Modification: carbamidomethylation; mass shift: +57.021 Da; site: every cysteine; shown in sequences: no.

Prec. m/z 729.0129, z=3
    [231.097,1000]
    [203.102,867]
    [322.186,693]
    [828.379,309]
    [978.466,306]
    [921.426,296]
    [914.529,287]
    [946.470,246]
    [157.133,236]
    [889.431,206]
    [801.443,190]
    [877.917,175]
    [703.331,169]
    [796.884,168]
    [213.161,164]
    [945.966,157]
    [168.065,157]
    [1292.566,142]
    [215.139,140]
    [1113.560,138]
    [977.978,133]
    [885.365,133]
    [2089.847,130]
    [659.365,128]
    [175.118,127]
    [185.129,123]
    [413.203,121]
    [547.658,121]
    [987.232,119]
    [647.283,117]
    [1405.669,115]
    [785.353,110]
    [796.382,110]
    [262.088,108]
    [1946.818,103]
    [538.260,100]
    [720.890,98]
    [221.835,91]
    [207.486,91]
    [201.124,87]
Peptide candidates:
1) TELSVSYIDHNM(+15.99)LQTDFR - high, 99%
Chemical formula: C94H145N25O33S | Explained intensity: 64% | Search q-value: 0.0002 | Source protein: Aconitate hydratase (ENJ61_08070, A0A7C5L3K1) | Residues: 57-74 | Organism: Aquifex aeolicus | Observed mass: 2184.017 Da | Order not fixed by the main ion series: T1-E2, S6-Y7, D9-Q14, T15-D16
Fragment ions:
- y1+, 175.118
- int LS, 201.124
- a2+, 203.102
- b2+, 231.097
- int NM(+15.99), 262.088
- y2+, 322.186
- b4-H2O+, 413.203
- y4+, 538.260
- y11++, 703.331
- y13-CH4SO++, 796.382
- y13-CH4SO++ isotope, 796.884
- y13++, 828.379
- y14++, 877.917
- y15-CH4SO++, 889.431
- y15++, 921.426
- y16-CH4SO++, 945.966
- y16-CH4SO++ isotope, 946.470
- y16++, 977.978
- y10+, 1292.566
- y11+, 1405.669

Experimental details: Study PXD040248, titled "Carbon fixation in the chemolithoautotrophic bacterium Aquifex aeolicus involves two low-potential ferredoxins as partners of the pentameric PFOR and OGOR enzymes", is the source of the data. Species of origin: Aquifex aeolicus. Conditions of this sample: strain: VF5; material: cells; medium: SME mineral medium with H2/CO2 and thiosulfate; time: late exponential phase; extract: soluble fraction. Digestion: trypsin. Mass spectrometer: Q Exactive. Fragmentation method: HCD.